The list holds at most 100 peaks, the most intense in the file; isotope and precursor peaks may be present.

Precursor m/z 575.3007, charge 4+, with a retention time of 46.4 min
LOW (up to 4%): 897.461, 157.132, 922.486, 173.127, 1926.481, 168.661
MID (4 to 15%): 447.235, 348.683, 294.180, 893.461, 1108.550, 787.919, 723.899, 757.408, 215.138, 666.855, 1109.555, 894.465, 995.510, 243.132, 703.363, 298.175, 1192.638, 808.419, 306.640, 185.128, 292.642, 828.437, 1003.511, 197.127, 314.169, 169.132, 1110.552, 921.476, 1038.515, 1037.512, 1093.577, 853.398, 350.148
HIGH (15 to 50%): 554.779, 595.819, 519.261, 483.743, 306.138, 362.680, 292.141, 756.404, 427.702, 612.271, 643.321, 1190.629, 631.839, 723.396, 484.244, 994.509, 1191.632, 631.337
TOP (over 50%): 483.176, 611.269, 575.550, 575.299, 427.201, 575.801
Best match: ERMGHIELAAPVTHIWYFK
Conf.: 99%
Modifications: none
Calculated mass: 2297.1779 Da
Intensity explained: 85%
Cleavages seen: 13 of 18
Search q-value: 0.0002
Protein match: DNA-directed RNA polymerase subunit beta' (rpoC, A0QS66)
Position in protein: 90-108
Order not fixed by the main ion series: E1-H5, F18-K19
Fragment annotation: y2 at 294.180; y4 at 643.321; y5 at 756.404; y6 at 893.461; y6++ at 447.235; y7 at 994.509; y8 at 1093.577; y9 at 1190.629; y9++ at 595.819; y10++ at 631.337; y11++ at 666.855; y12++ at 723.396; y13++ at 787.919; b5 at 611.269; b5++ at 306.138; b6++ at 362.680; b7 at 853.398; b7++ at 427.201; b8++ at 483.743; b9 at 1037.512; b9++ at 519.261; b10 at 1108.550; b10++ at 554.779; b13++ at 703.363; b15++ at 828.437; b16++ at 921.476; parent++++ at 575.299; int(LA-CO) at 157.132; int(PV-CO) at 169.132; int(LA) at 185.128; int(PV) at 197.127; int(IE-CO) at 215.138; int(IE) at 243.132; int(PVT) at 298.175; int(ELA) at 314.169; int(WY) at 350.148; b5++ M+1 at 306.640; b7++ M+1 at 427.702; b8++ M+1 at 484.244; parent++++ M+1 at 575.550; parent++++ M+2 at 575.801; b5 M+1 at 612.271; y10++ M+1 at 631.839; y12++ M+1 at 723.899; y5 M+1 at 757.408; y6 M+1 at 894.465; y7 M+1 at 995.510; b9 M+1 at 1038.515; b10 M+1 at 1109.555; b10 M+2 at 1110.552; y9 M+1 at 1191.632; y9 M+2 at 1192.638

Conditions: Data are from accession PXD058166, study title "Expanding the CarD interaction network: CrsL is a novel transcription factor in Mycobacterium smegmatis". Organism: Mycolicibacterium smegmatis. Experimental condition: material: cells; genotype: CarD-FLAG; treatment: anhydrotetracycline induction; dose: 1 ng/mL anhydrotetracycline; time: stationary phase (24 h); medium: Middlebrook 7H9 with 0.2% glycerol and 0.05% Tween 80; extract: anti-FLAG immunoprecipitation eluate. The protease here was trypsin. These are HCD spectra acquired on Orbitrap Fusion Lumos.